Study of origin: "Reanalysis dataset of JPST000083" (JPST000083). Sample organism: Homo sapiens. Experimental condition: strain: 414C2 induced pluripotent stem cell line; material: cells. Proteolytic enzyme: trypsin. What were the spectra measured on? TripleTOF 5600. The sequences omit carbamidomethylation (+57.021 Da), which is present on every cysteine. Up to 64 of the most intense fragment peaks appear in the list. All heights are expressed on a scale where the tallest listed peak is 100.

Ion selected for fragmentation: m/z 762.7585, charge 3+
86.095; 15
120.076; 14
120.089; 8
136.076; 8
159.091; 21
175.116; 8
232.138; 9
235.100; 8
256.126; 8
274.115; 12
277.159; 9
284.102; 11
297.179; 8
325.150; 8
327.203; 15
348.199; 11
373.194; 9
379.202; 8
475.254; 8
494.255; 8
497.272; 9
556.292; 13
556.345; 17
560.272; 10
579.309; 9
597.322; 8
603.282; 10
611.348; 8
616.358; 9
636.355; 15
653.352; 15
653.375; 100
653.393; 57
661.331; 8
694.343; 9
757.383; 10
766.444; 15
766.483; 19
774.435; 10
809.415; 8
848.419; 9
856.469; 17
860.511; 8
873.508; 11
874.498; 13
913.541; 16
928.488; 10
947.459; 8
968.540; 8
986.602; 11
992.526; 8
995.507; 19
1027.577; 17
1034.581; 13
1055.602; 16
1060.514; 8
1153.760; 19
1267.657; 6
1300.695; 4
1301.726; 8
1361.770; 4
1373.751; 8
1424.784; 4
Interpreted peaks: 175.116 y1 +R, 232.138 y2 +G, 653.375 y6, 766.444 y7 +L, 913.541 y8 +F, 1027.577 y9 +N, 1300.695 y11 +SW, 277.159 b2 +YL, 348.199 b3 +A, 1373.751 b12, 636.355 y6-NH3, 757.383 b7-NH3, 856.469 b8-NH3, 968.540 b9-H2O, 1055.602 b10-H2O, 86.095 immonium L/I, 136.076 immonium Y, 159.091 immonium W
Likeliest peptide: YLALANQVLSWNFLPPNLGR
Posterior probability: 90%
Mods: none | Calculated monoisotopic mass: 2285.2321 Da | Matched intensity: 38% | Cleavages seen: 9 of 19 | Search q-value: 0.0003 | Source protein: Exportin-4 (XPO4, Q9C0E2) | Protein positions: 226-245 | Species: Homo sapiens